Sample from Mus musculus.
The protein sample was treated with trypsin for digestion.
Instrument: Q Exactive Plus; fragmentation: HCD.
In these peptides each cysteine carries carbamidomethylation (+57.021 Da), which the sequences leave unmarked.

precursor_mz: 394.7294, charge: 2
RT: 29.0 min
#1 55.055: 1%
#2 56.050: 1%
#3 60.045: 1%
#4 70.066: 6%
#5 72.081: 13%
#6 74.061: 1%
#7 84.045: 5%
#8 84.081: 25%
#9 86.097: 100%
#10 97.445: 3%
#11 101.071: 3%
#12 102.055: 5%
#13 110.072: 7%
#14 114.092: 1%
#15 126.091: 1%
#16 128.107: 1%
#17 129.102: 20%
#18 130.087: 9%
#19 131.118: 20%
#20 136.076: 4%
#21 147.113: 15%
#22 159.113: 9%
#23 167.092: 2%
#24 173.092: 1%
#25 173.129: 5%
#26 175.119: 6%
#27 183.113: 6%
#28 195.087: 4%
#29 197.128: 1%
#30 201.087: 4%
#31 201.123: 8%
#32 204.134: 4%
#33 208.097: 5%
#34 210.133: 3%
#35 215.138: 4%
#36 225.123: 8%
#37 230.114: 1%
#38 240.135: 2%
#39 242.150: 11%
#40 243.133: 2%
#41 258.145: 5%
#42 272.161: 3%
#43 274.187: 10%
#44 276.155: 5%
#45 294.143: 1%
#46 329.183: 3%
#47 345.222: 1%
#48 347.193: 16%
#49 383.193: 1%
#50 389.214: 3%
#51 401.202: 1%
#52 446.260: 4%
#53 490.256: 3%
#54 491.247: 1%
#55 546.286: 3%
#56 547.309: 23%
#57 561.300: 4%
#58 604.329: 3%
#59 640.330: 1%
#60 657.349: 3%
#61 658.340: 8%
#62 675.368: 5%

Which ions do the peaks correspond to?
147.11 -> y1, 276.16 -> y2, 347.19 -> y3, 446.26 -> y4, 547.31 -> y5, 675.37 -> y6, 242.15 -> b2, 129.10 -> y1-H2O, 130.09 -> y1-NH3, 258.15 -> y2-H2O, 329.18 -> y3-H2O, 658.34 -> y6-NH3, 225.12 -> b2-NH3, 173.09 -> int. AE-CO, 173.13 -> int. TV-CO, 183.11 -> int. TV-H2O, 201.09 -> int. AE, 201.12 -> int. TV, 230.11 -> int. QT, 272.16 -> int. TVA, 401.20 -> int. TVAE, 72.08 -> Imm-V, 74.06 -> Imm-T, 84.05 -> Imm-E-H2O, 84.08 -> Imm-K-NH3, 86.10 -> Imm-L/I, 101.07 -> Imm-Q, 102.06 -> Imm-E

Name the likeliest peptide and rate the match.
LQTVAEK (0.99)

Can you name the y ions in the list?
y1, y2, y3, y4, y5 and y6.

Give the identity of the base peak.
Peak at m/z 86.097, assigned Imm-L/I: the immonium ion of leucine or isoleucine.

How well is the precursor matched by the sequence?
The calculated m/z is 394.7293, so the error is +0.4 ppm.

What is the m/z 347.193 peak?
Assignment for m/z 347.193: y3, i.e. the last 3 residues (AEK), charge 1+.